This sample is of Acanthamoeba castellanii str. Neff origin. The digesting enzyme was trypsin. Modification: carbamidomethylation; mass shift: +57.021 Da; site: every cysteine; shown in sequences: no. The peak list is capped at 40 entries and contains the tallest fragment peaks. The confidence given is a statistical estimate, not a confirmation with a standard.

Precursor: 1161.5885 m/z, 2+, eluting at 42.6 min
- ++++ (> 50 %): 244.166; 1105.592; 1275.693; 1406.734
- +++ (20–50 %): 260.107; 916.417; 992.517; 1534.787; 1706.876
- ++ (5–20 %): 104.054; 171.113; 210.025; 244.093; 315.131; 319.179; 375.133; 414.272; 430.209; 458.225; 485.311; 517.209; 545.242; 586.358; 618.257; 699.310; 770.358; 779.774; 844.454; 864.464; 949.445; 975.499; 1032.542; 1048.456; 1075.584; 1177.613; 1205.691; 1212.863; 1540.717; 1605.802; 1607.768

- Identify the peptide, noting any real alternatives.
    VAMQDATAQMAVLQFMTAGLPK, near certain, 99%

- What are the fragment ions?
  1105.592 -> y10; 1275.693 -> y12; 1406.734 -> y13; 244.166 -> y2; 1534.787 -> y14; 992.517 -> y9; 916.417 -> b9; 260.107 -> int(MQ); 1706.876 -> y16; 1605.802 -> b15; 864.464 -> y8; 375.133 -> int(MQD); 699.310 -> b7-H2O; 975.499 -> y9-NH3; 545.242 -> b5; 485.311 -> y5; 586.358 -> y6; 770.358 -> b8-H2O; 414.272 -> y4; 430.209 -> b4; 104.054 -> Imm-M; 315.131 -> int(QDA); 171.113 -> b2; 244.093 -> int(QD)

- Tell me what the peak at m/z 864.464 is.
  The identity of the m/z 864.464 peak is y8: the last 8 residues (FMTAGLPK), charge 1+.